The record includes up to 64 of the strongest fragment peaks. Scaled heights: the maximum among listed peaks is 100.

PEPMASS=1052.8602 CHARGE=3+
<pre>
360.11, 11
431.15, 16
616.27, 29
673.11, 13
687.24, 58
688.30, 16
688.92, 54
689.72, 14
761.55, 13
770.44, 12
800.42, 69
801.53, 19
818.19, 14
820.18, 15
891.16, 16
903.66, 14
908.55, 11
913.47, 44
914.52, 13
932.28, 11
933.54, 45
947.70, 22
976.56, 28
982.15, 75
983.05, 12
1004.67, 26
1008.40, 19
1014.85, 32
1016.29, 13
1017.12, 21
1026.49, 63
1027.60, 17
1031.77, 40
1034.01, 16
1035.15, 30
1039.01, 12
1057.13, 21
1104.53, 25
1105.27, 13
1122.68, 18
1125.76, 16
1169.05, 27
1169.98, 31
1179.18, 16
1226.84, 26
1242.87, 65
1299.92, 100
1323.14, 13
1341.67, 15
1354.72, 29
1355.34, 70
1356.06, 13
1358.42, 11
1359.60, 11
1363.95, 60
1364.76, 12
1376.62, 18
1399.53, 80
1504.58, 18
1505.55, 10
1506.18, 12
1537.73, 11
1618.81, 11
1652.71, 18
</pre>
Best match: DPFAQNM[Oxidation]EISNLYIYDTVLLLANAFHK
Conf.: near certain
Also possible: none found
PTMs: oxidation on M7; Elemental formula: C145H218N34O43S; Matched intensity: 76%; Backbone bonds with an ion: 20 of 26; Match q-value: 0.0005; Precursor neutral mass: 3155.559 Da; Stretches of unproven order: A4-Q5, I9-S10, D16-T17, N23-H26
What each peak is: 1299.92: y22^2+, 1399.53: y24^2+, 982.15: y25^3+, 800.42: y7, 1242.87: y21^2+, 1026.49: y9, 1363.95: y23^2+ or b24^2+, 687.24: y6, 688.92: b12^2+, 933.54: y24^3+, 913.47: y8, 1014.85: y26^3+, 1169.98: b20-18^2+, 616.27: y5, 1354.72: b24-18^2+ or y23-18^2+, 1169.05: y20^2+, 1226.84: b21-18^2+ or y11, 1004.67: y17^2+, 1104.53: y19^2+, 947.70: y16^2+, 1057.13: b18-18^2+, 801.53: y7 isotope, 1122.68: b19^2+, 1652.71: b14, 1376.62: b12, 1027.60: y9 isotope, 891.16: y15^2+, 688.30: y6 isotope, 1125.76: y10, 1179.18: b20^2+, 431.15: y3 or b4, 1341.67: y12, 820.18: b7, 673.11: b6, 1016.29: b17^2+, 914.52: y8 isotope, 1039.01: y18-18^2+, 1506.18: b26^2+, 770.44: b13^2+, 932.28: b8-17, 360.11: b3, 908.55: b15^2+

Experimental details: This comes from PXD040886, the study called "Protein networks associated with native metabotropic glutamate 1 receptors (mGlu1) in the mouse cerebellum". The sample is from Mus musculus. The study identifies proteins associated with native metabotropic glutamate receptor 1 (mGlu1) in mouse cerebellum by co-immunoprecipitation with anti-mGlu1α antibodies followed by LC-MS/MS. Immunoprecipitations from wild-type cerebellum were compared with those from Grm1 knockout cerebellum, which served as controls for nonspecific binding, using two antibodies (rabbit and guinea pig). Proteins were cut into peptides with trypsin. The fragmentation method was CID, and the measurements were made on LTQ Orbitrap. Expect fragment mass errors of up to 0.5 m/z.